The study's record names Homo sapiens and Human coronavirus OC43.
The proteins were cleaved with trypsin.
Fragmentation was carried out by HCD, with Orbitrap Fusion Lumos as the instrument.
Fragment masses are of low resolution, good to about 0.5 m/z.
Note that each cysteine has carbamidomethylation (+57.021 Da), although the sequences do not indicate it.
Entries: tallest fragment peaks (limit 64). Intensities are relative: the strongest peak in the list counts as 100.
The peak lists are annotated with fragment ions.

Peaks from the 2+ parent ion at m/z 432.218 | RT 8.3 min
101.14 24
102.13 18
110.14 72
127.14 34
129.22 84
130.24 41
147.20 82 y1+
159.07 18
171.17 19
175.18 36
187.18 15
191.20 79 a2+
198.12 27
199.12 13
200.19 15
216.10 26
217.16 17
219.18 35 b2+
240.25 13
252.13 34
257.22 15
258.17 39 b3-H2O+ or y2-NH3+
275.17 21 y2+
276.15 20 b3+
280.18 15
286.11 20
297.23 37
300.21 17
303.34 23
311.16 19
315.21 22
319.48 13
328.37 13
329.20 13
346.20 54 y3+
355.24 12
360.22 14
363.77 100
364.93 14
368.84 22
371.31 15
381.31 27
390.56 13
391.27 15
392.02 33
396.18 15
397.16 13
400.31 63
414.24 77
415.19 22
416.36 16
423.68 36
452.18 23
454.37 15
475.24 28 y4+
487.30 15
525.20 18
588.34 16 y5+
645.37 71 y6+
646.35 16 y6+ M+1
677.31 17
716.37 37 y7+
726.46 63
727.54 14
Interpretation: M(ox)AGLEAQK (99%)
Mods: oxidation on M1
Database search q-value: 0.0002
Protein: Tyrosine-protein phosphatase non-receptor type 14 (PTPN14, Q15678)
Observed mass: 862.421 Da
Order not fixed by the main ion series: none